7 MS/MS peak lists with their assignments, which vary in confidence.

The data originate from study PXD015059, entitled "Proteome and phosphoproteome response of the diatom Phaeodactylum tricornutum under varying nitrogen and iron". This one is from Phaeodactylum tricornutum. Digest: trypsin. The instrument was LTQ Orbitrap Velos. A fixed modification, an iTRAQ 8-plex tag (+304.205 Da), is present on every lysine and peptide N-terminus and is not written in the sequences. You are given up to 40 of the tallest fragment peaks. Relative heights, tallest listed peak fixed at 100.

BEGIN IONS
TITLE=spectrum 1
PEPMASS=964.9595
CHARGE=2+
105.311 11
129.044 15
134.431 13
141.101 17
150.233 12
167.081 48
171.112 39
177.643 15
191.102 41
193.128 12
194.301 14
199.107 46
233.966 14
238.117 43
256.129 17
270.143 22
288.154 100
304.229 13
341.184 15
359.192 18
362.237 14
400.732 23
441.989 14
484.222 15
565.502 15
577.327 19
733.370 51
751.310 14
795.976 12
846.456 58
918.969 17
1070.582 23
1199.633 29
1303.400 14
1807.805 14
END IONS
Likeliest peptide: GTGGSS(ph)LLEEAPSAPTA
Certainty: doubtful
Alternative assignments: GTGGS(ph)SLLEEAPSAPTA (doubtful); GTGGSSLLEEAPS(ph)APTA (doubtful)
Too few site-determining ions to place the modification firmly.
Annotation for the leading candidate: y2 at 191.10, int APS-H2O at 238.12, int APS at 256.13, y3-H2O at 270.14, y3 at 288.15, y4-H2O at 341.18, y4 at 359.19, b1 at 362.24, b4 at 577.33, b6-H3PO4 at 733.37, b7-H3PO4 at 846.46

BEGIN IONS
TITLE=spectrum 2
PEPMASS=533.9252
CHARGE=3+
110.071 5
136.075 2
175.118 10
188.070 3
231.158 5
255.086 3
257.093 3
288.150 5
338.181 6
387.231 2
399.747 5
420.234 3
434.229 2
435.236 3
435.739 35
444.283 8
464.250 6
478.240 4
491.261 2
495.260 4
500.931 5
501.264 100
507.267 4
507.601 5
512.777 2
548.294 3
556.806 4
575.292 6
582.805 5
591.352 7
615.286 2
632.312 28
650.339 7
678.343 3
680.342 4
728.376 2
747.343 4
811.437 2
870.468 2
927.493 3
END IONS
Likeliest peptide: RFFDGPAS(ph)YR
Certainty: confident
Alternative assignments: none
Annotation: imm(Y) at 136.08, y1 at 175.12, b1++ at 231.16, y5-H3PO4++ at 288.15, y2 at 338.18, b4++ at 435.74, b5++ at 464.25, y4-H3PO4 at 478.24, precursor-H3PO4+++ at 501.26, b6++ at 512.78, b7++ at 548.29, y5-H3PO4 at 575.29, b8-H3PO4++ at 582.81, b2-NH3 at 591.35, y6-H3PO4 at 632.31, y7-H3PO4 at 747.34, b4 at 870.47, b5 at 927.49

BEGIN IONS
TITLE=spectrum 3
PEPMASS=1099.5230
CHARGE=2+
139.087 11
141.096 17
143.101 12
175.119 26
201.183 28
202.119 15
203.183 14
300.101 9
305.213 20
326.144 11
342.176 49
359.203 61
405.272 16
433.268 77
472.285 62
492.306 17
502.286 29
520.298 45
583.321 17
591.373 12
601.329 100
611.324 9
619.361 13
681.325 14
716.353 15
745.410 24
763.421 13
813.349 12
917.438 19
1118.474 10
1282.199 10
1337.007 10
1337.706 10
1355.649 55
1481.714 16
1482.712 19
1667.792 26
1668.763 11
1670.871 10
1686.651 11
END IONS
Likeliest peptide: QSVGS(ph)PNNLSNDELPSR
Certainty: confident
Alternative assignments: none
Annotation: y1 at 175.12, tag ion at 305.21, int PNN at 326.14, y3-NH3 at 342.18, y3 at 359.20, a1 at 405.27, b1 at 433.27, y4 at 472.29, a2 at 492.31, b2-H2O at 502.29, b2 at 520.30, y5-H2O at 583.32, a3 at 591.37, y5 at 601.33, b3 at 619.36, y6 at 716.35, b5-H3PO4 at 745.41, y8 at 917.44, y12 at 1355.65, y14-H3PO4 at 1481.71, y14-H3PO4 M+1 at 1482.71, y16-H3PO4 at 1667.79

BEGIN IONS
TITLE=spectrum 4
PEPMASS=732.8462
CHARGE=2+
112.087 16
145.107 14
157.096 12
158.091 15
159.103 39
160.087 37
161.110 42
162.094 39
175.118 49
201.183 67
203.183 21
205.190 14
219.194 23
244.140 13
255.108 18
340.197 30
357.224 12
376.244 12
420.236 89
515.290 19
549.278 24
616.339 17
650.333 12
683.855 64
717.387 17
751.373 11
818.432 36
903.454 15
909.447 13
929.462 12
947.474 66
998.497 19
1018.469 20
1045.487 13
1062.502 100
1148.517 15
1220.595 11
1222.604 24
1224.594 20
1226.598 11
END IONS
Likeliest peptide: DETTTGTLS(ph)R
Certainty: confident
Alternative assignments: none
Annotation: imm(R-NH3) at 112.09, y1-NH3 at 158.09, y1 at 175.12, y2-H3PO4 at 244.14, y3-H3PO4 at 357.22, b1 at 420.24, y5-H3PO4 at 515.29, b2 at 549.28, y6-H3PO4 at 616.34, b3 at 650.33, precursor-H3PO4++ at 683.86, y7-H3PO4 at 717.39, b4 at 751.37, y8-H3PO4 at 818.43, b6 at 909.45, y9-H3PO4 at 947.47

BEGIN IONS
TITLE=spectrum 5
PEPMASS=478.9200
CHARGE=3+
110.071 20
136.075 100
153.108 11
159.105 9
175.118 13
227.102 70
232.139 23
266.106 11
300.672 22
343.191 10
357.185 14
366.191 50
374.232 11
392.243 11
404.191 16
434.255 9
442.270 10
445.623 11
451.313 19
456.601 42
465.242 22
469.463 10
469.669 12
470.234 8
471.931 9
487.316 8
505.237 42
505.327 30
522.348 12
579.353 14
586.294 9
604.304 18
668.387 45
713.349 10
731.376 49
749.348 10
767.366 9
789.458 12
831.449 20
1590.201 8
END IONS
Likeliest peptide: SIYYVTGDGR
Certainty: confident
Alternative assignments: none
Annotation: imm(Y) at 136.08, y1 at 175.12, y2 at 232.14, b1 at 392.24, y4 at 404.19, b2-H2O at 487.32, y5 at 505.24, b2 at 505.33, y6-H2O at 586.29, y6 at 604.30, b3 at 668.39, y7-H2O at 749.35, y7 at 767.37, b4 at 831.45

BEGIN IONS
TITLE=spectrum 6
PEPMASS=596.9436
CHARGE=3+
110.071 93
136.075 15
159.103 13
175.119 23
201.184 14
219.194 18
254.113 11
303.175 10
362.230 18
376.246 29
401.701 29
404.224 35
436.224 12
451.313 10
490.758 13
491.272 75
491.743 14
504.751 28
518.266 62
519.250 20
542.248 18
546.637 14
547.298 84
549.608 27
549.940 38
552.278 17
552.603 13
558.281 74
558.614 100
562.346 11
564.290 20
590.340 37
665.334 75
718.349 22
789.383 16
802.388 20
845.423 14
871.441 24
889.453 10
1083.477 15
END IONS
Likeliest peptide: GEVTS(ph)EHFNTAGR
Certainty: leaning
Alternative assignments: GEVT(ph)SEHFNTAGR (doubtful)
Too few site-determining ions to place the modification firmly.
Annotation for the leading candidate: imm(H) at 110.07, y1 at 175.12, y3 at 303.18, b1 at 362.23, y7++ at 401.70, y4 at 404.22, b2 at 491.27, y5 at 518.27, a3 at 562.35, precursor-H3PO4+++ at 564.29, b3 at 590.34, y6 at 665.33, y7 at 802.39, b6-H3PO4 at 889.45

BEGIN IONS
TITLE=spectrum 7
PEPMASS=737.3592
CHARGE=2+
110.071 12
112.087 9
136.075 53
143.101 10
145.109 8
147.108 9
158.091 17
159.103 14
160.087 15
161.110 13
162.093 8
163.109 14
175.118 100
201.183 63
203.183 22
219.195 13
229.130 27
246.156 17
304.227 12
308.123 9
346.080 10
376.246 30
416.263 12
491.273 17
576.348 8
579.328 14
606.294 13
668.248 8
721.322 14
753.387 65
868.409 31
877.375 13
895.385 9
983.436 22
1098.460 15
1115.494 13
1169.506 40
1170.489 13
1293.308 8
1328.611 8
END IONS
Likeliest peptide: ADDDSSYGLAR
Certainty: confident
Alternative assignments: none
Annotation: imm(R-NH3) at 112.09, imm(Y) at 136.08, y1-NH3 at 158.09, y1 at 175.12, y2-NH3 at 229.13, y2 at 246.16, int SYG at 308.12, b1 at 376.25, y4 at 416.26, b2 at 491.27, y5 at 579.33, b3 at 606.29, b4 at 721.32, y7 at 753.39, y8 at 868.41, b6-H2O at 877.38, b6 at 895.39, y9 at 983.44, y10 at 1098.46, b8 at 1115.49